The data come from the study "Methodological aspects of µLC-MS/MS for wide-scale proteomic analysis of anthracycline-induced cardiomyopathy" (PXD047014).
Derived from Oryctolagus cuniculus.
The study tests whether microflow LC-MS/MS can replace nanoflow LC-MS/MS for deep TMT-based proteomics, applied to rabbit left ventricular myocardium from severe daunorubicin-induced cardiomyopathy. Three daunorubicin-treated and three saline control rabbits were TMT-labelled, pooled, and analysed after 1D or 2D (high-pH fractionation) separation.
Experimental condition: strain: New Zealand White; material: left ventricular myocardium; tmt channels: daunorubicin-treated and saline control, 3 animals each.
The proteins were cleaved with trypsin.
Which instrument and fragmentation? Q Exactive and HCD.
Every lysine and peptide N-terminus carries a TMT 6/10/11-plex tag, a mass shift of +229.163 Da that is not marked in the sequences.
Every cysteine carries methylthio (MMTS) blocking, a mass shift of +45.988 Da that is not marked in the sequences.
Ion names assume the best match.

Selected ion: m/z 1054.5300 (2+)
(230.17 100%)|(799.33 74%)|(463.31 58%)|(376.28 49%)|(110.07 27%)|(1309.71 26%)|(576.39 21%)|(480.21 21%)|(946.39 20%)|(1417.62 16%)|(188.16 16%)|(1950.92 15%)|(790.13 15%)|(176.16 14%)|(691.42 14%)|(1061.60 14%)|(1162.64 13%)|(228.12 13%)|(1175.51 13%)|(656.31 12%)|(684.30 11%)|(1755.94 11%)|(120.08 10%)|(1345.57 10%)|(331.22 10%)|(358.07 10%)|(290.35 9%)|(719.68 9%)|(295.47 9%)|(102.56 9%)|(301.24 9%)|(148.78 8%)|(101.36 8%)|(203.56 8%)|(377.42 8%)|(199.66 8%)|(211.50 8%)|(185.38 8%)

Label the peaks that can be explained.
376.28: y1, 463.31: y2, 576.39: y3, 691.42: y4, 1061.60: y8, 1162.64: y9, 1309.71: y10, 331.22: b1, 480.21: b2, 684.30: b4, 799.33: b5, 946.39: b6, 1175.51: b9, 1417.62: b11, 656.31: a4, 120.08: Imm-F, 230.17: cleaved tag

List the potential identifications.
TCGFDFTGALEDISK [99%]

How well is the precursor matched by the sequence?
The error is +3.9 ppm relative to the theoretical m/z of 1054.5259.

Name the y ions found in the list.
y1, y2, y3, y4, y8, y9 and y10.